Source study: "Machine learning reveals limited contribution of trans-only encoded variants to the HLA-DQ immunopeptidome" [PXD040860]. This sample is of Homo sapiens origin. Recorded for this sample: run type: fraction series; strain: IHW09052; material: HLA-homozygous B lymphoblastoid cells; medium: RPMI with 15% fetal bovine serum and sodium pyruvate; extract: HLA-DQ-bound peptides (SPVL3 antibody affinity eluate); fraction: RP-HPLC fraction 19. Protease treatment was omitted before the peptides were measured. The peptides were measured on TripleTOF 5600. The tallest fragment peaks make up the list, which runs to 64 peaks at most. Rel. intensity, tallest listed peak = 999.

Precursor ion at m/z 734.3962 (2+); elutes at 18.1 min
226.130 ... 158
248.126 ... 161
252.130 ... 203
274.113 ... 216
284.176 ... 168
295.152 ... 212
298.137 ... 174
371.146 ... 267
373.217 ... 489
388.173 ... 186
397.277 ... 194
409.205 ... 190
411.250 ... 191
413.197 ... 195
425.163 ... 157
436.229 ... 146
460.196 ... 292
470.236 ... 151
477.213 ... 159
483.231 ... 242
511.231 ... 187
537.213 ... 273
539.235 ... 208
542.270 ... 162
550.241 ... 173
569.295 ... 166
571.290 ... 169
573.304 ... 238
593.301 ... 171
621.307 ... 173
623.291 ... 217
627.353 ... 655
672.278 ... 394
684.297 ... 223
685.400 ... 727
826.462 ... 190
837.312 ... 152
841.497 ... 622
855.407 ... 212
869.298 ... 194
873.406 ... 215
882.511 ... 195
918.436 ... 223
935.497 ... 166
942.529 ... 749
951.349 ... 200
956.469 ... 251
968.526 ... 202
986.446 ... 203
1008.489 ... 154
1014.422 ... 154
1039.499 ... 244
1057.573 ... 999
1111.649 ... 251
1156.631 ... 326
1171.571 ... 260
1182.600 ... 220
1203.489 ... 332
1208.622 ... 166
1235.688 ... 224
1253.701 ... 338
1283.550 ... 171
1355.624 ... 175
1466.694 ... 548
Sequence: DVPVDTGVAARTPAV
Chance of being right: 0.99
Mods: none | Error: +3.4 ppm | Protein match: Tumor protein D54 (TPD52L2, O43399) | Residues: 24-38 | Taxon: Homo sapiens | Order not fixed by the main ion series: D1-V2, G7-V8, A9-T12, P13-V15
Fragment ions: 569.295 (internal-PVDTGV), 627.353 (y13^2), 685.400 (y7), 841.497 (y9), 942.529 (y10), 1057.573 (y11), 1156.631 (y12), 1182.600 (b12), 1235.688 (y13-H2O), 1253.701 (y13)